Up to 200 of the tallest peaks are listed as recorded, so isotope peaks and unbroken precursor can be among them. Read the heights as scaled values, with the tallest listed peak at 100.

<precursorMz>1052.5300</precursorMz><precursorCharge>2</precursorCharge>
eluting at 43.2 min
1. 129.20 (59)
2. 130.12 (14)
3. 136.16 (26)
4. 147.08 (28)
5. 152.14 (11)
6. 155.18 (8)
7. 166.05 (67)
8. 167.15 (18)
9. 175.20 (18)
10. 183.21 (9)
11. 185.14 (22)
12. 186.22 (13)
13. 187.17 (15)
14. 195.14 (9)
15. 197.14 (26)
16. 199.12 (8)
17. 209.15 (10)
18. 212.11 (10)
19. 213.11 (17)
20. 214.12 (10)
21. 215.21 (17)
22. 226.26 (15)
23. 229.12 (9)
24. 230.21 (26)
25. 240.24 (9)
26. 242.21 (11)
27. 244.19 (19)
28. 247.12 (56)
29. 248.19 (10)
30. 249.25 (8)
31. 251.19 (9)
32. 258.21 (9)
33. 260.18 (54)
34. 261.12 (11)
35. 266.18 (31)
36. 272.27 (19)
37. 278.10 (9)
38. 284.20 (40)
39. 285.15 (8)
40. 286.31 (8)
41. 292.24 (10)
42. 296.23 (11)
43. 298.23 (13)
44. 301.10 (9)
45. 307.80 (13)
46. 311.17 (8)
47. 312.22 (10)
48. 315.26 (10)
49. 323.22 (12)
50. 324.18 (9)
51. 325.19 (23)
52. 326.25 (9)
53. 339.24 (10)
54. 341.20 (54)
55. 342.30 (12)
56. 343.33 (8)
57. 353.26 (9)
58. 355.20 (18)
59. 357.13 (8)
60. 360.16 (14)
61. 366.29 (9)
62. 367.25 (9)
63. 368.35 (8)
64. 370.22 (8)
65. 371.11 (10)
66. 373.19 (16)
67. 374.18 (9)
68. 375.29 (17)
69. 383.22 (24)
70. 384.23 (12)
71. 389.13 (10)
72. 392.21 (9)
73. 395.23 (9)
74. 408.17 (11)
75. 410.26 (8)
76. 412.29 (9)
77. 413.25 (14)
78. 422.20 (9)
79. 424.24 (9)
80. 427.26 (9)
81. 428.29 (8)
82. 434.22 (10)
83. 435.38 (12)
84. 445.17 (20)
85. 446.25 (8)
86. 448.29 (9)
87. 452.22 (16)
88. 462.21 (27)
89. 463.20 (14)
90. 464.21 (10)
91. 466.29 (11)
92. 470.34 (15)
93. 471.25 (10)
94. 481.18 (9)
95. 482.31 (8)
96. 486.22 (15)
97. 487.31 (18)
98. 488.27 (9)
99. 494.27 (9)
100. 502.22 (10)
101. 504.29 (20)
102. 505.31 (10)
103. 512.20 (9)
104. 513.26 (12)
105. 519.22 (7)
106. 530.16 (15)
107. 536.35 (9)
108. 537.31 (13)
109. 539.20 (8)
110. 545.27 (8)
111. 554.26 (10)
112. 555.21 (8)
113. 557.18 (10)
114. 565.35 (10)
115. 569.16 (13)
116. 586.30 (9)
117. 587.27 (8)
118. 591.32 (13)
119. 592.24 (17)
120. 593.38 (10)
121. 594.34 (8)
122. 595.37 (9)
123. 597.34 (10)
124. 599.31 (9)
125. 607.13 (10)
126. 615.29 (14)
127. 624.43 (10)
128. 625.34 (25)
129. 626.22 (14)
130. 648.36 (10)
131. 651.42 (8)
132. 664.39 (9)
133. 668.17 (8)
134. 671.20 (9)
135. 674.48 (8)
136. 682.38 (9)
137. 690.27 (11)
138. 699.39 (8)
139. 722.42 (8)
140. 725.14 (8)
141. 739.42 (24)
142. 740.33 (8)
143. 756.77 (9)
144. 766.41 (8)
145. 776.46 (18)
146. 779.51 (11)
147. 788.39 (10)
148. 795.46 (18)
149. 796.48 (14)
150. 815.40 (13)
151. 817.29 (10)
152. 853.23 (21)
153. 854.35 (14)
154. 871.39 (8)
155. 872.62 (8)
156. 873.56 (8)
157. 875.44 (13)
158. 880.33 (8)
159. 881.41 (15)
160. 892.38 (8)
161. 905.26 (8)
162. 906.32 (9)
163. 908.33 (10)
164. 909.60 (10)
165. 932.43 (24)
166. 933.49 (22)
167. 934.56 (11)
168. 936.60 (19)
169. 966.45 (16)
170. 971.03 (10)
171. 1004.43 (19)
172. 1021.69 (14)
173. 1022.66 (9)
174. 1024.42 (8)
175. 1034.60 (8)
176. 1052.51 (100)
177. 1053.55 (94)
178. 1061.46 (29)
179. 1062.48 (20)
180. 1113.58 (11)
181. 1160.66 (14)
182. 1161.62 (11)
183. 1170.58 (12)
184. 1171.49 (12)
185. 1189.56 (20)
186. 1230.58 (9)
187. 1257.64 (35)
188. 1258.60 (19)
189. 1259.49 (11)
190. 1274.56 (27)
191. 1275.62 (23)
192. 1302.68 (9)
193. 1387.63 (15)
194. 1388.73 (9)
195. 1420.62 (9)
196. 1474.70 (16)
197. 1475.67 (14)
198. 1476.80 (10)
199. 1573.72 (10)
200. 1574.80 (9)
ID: VM[Oxidation]PSVVSIN[Deamidated]VEGSTTVNTPR (0.75); else VM[Oxidation]PSVVSINVEGSTTVNTPR with an M+1 precursor (0.10)
A deamidated peptide is hard to tell from a heavier isotope of the unmodified one.
Source protein: Periplasmic serine endoprotease DegP (degP, P0C0V1)
Organism: Escherichia coli
Neutral mass: 2103.045 Da
Peak labels for the first candidate: {"175.20": "y(1)", "272.27": "y(2)", "373.19": "y(3)", "487.31": "y(4)", "586.30": "y(5)", "788.39": "y(7)", "875.44": "y(8)", "932.43": "y(9)", "1061.46": "y(10)", "1160.66": "y(11)", "1275.62": "y(12)", "247.12": "b(2)", "530.16": "b(5)", "229.12": "b(2)-H2O", "413.25": "b(4)-H2O", "512.20": "b(5)-H2O", "502.22": "a(5)", "1062.48": "y(10) M+1", "1161.62": "y(11) M+1"}

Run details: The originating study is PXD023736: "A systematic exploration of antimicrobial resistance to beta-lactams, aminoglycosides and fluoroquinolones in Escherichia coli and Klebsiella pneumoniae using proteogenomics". The sample analysed here came from Escherichia coli. Conditions of this sample: material: cell pellet; medium: Mueller-Hinton II broth; time: overnight culture. Protease: trypsin. Spectra from Orbitrap Fusion Lumos, fragmentation method HCD. The fragment scans are low resolution (about ±0.5 m/z).